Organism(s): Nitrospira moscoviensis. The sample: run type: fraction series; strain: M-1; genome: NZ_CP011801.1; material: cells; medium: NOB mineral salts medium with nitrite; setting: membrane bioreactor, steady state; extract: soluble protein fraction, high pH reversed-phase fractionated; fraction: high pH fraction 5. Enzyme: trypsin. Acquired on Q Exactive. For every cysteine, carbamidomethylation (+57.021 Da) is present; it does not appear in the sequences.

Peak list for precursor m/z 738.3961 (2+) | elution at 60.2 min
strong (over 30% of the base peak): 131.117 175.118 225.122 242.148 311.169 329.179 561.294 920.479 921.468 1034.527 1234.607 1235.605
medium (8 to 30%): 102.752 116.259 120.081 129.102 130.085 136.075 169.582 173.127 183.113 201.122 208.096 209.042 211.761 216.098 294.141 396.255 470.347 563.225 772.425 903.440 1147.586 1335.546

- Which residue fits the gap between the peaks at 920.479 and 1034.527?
  The step is 114.048; asparagine (N) has residue mass 114.043 and matches it.

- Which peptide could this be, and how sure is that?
  LQSINPYVGSLER
Confidence in the match: 99%
Not ruled out: nothing close

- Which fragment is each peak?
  [(920.479, "y8"), (242.148, "b2"), (1034.527, "y9"), (311.169, "b3-H2O"), (175.118, "y1"), (561.294, "y5"), (225.122, "b2-NH3"), (329.179, "b3"), (903.440, "y8-NH3"), (136.075, "imm. Y"), (173.127, "int(SI-CO)"), (216.098, "int(QS)"), (183.113, "int(SI-H2O)"), (201.122, "int(SI)")]

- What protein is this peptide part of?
  Uncharacterized protein (NITMOv2_3875, A0A0K2GI12), residues 191 to 203.

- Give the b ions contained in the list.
  b2 and b3.

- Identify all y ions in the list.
  y1, y5, y8 and y9.